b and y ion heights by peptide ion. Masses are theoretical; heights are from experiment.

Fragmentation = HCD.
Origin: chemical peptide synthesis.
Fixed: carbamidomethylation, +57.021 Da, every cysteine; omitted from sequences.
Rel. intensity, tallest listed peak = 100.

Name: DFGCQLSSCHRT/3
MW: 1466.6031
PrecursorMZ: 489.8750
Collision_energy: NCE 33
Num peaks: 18
120.066 58 y1
207.116 3 y3++
263.103 24 b2
276.167 19 y2
287.132 6 y4++
320.124 5 b3
330.648 8 y5++
374.164 19 y6++
413.226 28 y3
430.706 17 y7++
494.735 10 y8++
573.256 16 y4
574.750 20 y9++
603.261 71 y10++
660.288 38 y5
747.320 100 y6
860.404 48 y7
988.463 20 y8

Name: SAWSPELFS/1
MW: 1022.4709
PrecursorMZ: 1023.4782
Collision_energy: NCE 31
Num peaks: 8
159.076 6 b2
345.156 17 b3
366.202 8 y3
432.188 26 b4
592.298 100 y5
658.283 16 b6
771.367 23 b7
865.409 5 y7

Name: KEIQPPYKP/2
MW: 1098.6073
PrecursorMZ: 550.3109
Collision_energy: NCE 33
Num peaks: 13
116.071 81 y1
244.166 14 y2
258.145 8 b2
486.263 100 y8++
499.287 25 b4
504.282 6 y4
596.340 11 b5
601.334 52 y5
693.393 6 b6
842.477 15 y7
856.456 41 b7
971.520 16 y8
984.551 15 b8

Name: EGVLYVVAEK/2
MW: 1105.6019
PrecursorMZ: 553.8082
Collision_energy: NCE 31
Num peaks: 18
147.113 10 y1
187.071 36 b2
276.155 13 y2
286.140 26 b3
347.193 39 y3
354.700 2 y6++
399.224 6 b4
411.242 4 y7++
446.261 44 y4
545.329 73 y5
562.287 4 b5
661.356 1 b6
708.393 100 y6
760.424 1 b7
821.477 52 y7
831.461 1 b8
920.545 5 y8
977.567 4 y9

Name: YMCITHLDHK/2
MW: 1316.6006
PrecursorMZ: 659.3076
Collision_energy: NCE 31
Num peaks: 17
147.113 21 y1
284.172 72 y2
295.111 31 b2
399.199 24 y3
455.142 52 b3
512.256 52 y8++
577.776 39 y9++
586.255 4 b9++
649.342 33 y5
750.389 64 y6
806.332 9 b6
863.473 43 y7
919.416 11 b7
1023.504 100 y8
1034.443 54 b8
1154.545 12 y9
1171.502 11 b9

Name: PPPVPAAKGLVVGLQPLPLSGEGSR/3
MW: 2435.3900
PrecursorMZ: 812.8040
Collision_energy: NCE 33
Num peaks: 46
175.119 3 y1
195.113 13 b2
262.151 1 y2
292.166 1 b3
319.172 9 y3
379.732 1 b8++
391.234 41 b4
401.706 22 y8++
408.242 3 b9++
448.215 1 y4
458.248 2 y9++
464.784 4 b10++
488.287 1 b5
505.237 5 y5
506.775 4 y10++
514.319 3 b11++
559.324 4 b6
563.853 3 b12++
570.804 1 y11++
592.269 12 y6
592.364 3 b13++
630.361 9 b7
648.906 3 b14++
705.353 3 y7
712.935 7 b15++
758.456 5 b8
761.461 1 b16++
802.405 57 y8
815.477 2 b9
818.003 1 b17++
866.530 1 b18++
915.489 6 y9
928.561 4 b10
1012.542 100 y10
1023.589 3 y21++
1027.630 4 b11
1121.650 2 y23++
1126.698 3 b12
1140.601 11 y11
1183.720 2 b13
1253.685 4 y12
1296.804 3 b14
1310.706 15 y13
1409.775 6 y14
1424.862 4 b15
1678.949 1 y17

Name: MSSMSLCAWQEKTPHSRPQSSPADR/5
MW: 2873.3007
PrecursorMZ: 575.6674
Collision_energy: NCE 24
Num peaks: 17
175.119 18 y1
219.080 48 b2
306.112 9 b3
445.557 12 y12+++
479.239 8 y13+++
550.776 9 y10++
607.638 28 y16+++
667.832 15 y12++
669.665 42 y17+++
673.306 12 b17+++
693.344 58 y18+++
718.355 18 y13++
746.687 71 y19+++
784.382 26 y20+++
813.393 100 y21+++
857.073 26 y22+++
857.411 33 y8